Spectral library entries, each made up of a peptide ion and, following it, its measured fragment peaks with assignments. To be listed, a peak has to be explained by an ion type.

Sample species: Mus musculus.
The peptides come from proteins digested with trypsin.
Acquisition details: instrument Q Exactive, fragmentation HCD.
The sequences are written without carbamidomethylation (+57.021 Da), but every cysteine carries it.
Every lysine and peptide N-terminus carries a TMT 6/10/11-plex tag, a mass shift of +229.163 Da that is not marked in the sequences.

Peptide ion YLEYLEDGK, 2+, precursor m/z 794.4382
-----
136.076 -> 6 (Y immonium)
230.170 -> 100 (intact tag)
243.135 -> 2 (int(LE))
365.239 -> 17 (a1+)
376.276 -> 18 (y1+)
393.233 -> 37 (b1+)
406.198 -> 1 (int(LEY))
433.298 -> 64 (y2+)
478.322 -> 5 (a2+)
506.318 -> 17 (b2+)
548.324 -> 10 (y3+)
607.366 -> 6 (a3+)
635.361 -> 30 (b3+)
659.359 -> 2 (y4-H2O+)
677.367 -> 9 (y4+)
770.429 -> 4 (a4+)
790.452 -> 6 (y5+)
798.424 -> 11 (b4+)
911.509 -> 6 (b5+)
953.514 -> 7 (y6+)
1040.549 -> 3 (b6+)
1041.551 -> 4 (b6+ M+1)
1082.556 -> 3 (y7+)
1155.583 -> 7 (b7+)
1195.632 -> 2 (y8+)
1196.639 -> 2 (y8+ M+1)
-----
P(correct): 99%

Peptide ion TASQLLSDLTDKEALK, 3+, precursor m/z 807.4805
-----
101.071 -> 4 (Q immonium)
216.098 -> 5 (int(SQ))
230.170 -> 100 (intact tag)
287.135 -> 4 (int(ASQ))
303.223 -> 8 (a1+)
331.218 -> 24 (b1+)
374.260 -> 5 (a2+)
376.276 -> 45 (y1+)
402.255 -> 19 (b2+)
461.292 -> 3 (a3+)
471.277 -> 3 (b3-H2O+)
489.286 -> 12 (b3+)
489.360 -> 15 (y2+)
523.852 -> 63 (y5++)
558.345 -> 4 (int(KEA))
560.397 -> 23 (y3+)
581.366 -> 5 (y6++)
589.351 -> 7 (a4+)
599.336 -> 6 (b4-H2O+)
617.345 -> 35 (b4+)
631.889 -> 5 (y7++)
671.427 -> 5 (y4-H2O+)
688.430 -> 27 (y8++)
702.435 -> 5 (a5+)
730.429 -> 26 (b5+)
789.460 -> 4 (y10++)
789.959 -> 6 (y10++ M+1)
801.473 -> 4 (p-H2O+++)
801.809 -> 8 (p-NH3+++)
843.513 -> 15 (b6+)
846.003 -> 5 (y11++)
866.495 -> 3 (b12++)
902.543 -> 4 (y12++)
930.544 -> 5 (b7+)
931.021 -> 7 (b13++)
966.533 -> 4 (b14++)
1010.088 -> 3 (y14++)
1045.572 -> 20 (b8+)
1046.700 -> 4 (y5+)
1374.730 -> 10 (b11+)
-----
P(correct): 99%

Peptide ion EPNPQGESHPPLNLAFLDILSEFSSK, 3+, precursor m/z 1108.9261
-----
110.072 -> 45 (H immonium)
120.081 -> 13 (F immonium)
183.150 -> 12 (int(PL-CO))
211.144 -> 7 (int(PL))
212.103 -> 9 (int(PN))
226.119 -> 11 (int(PQ))
228.135 -> 7 (int(LN))
230.170 -> 100 (intact tag)
308.197 -> 14 (int(PPL))
325.188 -> 16 (int(PLN))
331.218 -> 38 (a1+)
359.213 -> 73 (b1+)
376.276 -> 32 (y1+)
405.214 -> 9 (y5-NH3++)
412.183 -> 9 (int(PQGE))
422.240 -> 43 (int(PPLN))
463.308 -> 29 (y2+)
535.326 -> 21 (int(PPLNL))
542.315 -> 12 (a3+)
550.340 -> 38 (y3+)
570.309 -> 52 (b3+)
594.286 -> 10 (b9-H2O++)
603.291 -> 10 (b9++)
606.363 -> 11 (int(PPLNLA))
697.408 -> 33 (y4+)
795.421 -> 13 (b5+)
813.907 -> 20 (b13++)
826.453 -> 17 (y5+)
852.440 -> 8 (b6+)
870.448 -> 12 (b14++)
870.953 -> 15 (b14++ M+1)
905.966 -> 13 (b15++)
906.468 -> 16 (b15++ M+1)
913.483 -> 45 (y6+)
953.489 -> 9 (a7+)
979.505 -> 8 (b16++)
981.482 -> 21 (b7+)
1026.569 -> 30 (y7+)
1050.507 -> 9 (b8-H2O+)
1060.597 -> 14 (y17++)
1068.517 -> 22 (b8+)
1093.556 -> 6 (b18++)
1094.059 -> 15 (b18++ M+1)
1139.652 -> 13 (y8+)
1177.583 -> 18 (a9+)
1187.562 -> 9 (b9-H2O+)
1205.577 -> 30 (b9+)
1254.682 -> 15 (y9+)
1367.772 -> 10 (y10+)
1514.838 -> 8 (y11+)
-----
P(correct): 99%

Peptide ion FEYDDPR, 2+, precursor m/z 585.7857
-----
112.087 -> 5 (R-NH3 immonium)
157.108 -> 4 (y1-H2O+)
158.092 -> 7 (y1-NH3+)
175.119 -> 50 (y1+)
230.170 -> 19 (intact tag)
254.161 -> 9 (y2-H2O+)
255.145 -> 9 (y2-NH3+)
272.172 -> 100 (y2+)
349.244 -> 5 (a1+)
377.238 -> 7 (b1+)
478.286 -> 4 (a2+)
506.281 -> 8 (b2+)
641.349 -> 2 (a3+)
669.345 -> 1 (b3+)
784.371 -> 7 (b4+)
899.398 -> 14 (b5+)
-----
P(correct): 99%

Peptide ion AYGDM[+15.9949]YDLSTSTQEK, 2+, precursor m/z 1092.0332
-----
230.170 -> 100 (intact tag)
273.212 -> 34 (a1+)
301.207 -> 47 (b1+)
376.276 -> 48 (y1+)
436.276 -> 25 (a2+)
464.272 -> 12 (b2+)
505.320 -> 21 (y2+)
633.375 -> 10 (y3+)
636.320 -> 82 (b4+)
734.428 -> 7 (y4+)
821.456 -> 10 (y5+)
997.441 -> 33 (b7-CH4SO+)
-----
P(correct): 99%